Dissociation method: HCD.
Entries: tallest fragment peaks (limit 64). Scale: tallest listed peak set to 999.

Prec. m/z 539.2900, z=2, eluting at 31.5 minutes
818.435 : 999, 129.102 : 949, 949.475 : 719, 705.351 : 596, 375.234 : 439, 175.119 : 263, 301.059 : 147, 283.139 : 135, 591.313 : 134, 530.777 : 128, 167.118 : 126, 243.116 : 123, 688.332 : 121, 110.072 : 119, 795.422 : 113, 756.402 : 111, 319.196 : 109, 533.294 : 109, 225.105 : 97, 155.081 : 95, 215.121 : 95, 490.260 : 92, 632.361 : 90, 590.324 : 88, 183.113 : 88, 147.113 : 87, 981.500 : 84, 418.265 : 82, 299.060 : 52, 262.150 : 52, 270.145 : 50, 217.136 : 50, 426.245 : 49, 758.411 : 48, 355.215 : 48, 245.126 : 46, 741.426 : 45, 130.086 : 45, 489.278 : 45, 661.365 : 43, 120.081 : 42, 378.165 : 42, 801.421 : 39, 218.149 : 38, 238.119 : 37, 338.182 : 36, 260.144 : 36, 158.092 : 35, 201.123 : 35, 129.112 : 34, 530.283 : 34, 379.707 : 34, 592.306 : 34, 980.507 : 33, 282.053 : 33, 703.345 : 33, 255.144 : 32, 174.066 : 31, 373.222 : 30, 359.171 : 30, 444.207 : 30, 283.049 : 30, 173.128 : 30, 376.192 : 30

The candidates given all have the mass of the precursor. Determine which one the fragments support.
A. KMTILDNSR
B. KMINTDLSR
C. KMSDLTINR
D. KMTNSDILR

It is B, KMINTDLSR. b and y ions matched in the spectrum: 6 for A, 11 for B, 4 for C and 5 for D.

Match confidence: almost certain
Identified fragments: 129.11 -> immonium R, 158.09 -> y1-NH3, 173.13 -> int(LS-CO), 175.12 -> y1, 183.11 -> int(LS-H2O), 201.12 -> int(LS), 243.12 -> b2-NH3, 245.13 -> y2-NH3, 260.14 -> b2, 262.15 -> y2, 355.22 -> b3-H2O, 359.17 -> int(MIN), 373.22 -> b3, 375.23 -> y3, 444.21 -> int(INTD), 490.26 -> y4, 530.28 -> prec-H2O 2+, 530.78 -> prec-NH3 2+, 591.31 -> y5, 703.35 -> b6, 705.35 -> y6, 818.44 -> y7, 949.48 -> y8